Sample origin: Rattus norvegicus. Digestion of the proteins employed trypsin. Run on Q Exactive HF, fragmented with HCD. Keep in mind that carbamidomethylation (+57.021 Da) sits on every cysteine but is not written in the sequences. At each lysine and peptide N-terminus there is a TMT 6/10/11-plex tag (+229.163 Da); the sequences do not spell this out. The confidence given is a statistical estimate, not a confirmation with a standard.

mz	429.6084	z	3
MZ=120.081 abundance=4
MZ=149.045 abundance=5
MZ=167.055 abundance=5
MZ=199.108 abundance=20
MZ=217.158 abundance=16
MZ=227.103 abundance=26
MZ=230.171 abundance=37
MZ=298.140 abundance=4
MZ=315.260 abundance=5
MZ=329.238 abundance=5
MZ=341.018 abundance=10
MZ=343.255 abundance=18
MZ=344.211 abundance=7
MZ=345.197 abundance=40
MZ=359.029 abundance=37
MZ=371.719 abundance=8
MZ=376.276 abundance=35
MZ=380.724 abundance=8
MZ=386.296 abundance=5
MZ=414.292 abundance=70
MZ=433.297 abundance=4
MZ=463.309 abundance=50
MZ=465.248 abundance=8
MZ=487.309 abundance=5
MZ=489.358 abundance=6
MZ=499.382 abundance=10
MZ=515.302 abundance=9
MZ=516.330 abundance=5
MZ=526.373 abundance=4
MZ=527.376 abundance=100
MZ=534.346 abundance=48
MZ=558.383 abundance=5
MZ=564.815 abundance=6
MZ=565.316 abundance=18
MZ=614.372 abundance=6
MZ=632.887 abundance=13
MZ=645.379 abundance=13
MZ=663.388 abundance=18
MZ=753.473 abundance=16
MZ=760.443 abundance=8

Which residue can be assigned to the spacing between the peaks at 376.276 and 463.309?
With a residue mass of 87.032, serine (S) matches the gap of 87.033.

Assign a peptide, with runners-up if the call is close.
* IAIPEASK (high)

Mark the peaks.
199.11,int PE-CO
227.10,int PE
230.17,whole tag
298.14,int PEA
315.26,a1
343.26,b1
371.72,y5-H2O 2+
376.28,y1
380.72,y5 2+
386.30,a2
414.29,b2
463.31,y2
499.38,a3
516.33,y3-H2O
527.38,b3
534.35,y3
645.38,y4-H2O
663.39,y4
753.47,b5
760.44,y5

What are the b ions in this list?
b1, b2, b3 and b5.

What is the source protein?
Dynactin 3-like 1 (Dctn3, A0A8I5YB95), residues 76 to 83; it is shared, with other genes numbering 1.

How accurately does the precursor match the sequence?
We calculate m/z 429.6077, so the error is +1.7 ppm.